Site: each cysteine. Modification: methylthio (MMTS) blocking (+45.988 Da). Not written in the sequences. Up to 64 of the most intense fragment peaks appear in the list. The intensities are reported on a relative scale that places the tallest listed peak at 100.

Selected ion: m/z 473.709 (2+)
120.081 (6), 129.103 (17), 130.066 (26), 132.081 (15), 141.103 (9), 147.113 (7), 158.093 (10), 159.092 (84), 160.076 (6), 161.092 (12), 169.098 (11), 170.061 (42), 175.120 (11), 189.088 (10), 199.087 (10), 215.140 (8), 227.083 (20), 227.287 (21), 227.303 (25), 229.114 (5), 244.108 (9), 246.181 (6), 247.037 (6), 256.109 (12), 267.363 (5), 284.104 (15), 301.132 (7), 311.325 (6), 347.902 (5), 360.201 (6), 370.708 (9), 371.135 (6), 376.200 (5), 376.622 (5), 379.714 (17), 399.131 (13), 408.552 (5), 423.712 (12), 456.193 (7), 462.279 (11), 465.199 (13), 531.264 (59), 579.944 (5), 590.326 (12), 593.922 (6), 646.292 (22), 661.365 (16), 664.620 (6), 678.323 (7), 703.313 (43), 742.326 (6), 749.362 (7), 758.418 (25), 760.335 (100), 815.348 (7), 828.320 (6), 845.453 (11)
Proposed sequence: WGGDGGGQGR
Chance of being right: 99%
Runners-up: -
Chemical formula: C38H55N15O14
Backbone bonds with an ion: 6 of 9
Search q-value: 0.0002
Annotation: y1-NH3 (158.09), imm(W) (159.09), y1 (175.12), y5-NH3++ (229.11), b2 (244.11), b3 (301.13), y3 (360.20), p-NH3++ (465.20), y6 (531.26), y7 (646.29), y8 (703.31), y9-H2O (742.33), y9 (760.34)

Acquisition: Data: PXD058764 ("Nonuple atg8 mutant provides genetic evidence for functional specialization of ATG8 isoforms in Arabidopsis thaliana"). The sample was obtained from Arabidopsis thaliana. Recorded for this sample: strain: Col-0; material: seedlings, 7-day-old; extract: streptavidin pull-down of biotinylated proteins, on-bead trypsin digest. Enzyme: trypsin. The instrument in this experiment was Orbitrap Exploris 480; ions were fragmented by HCD.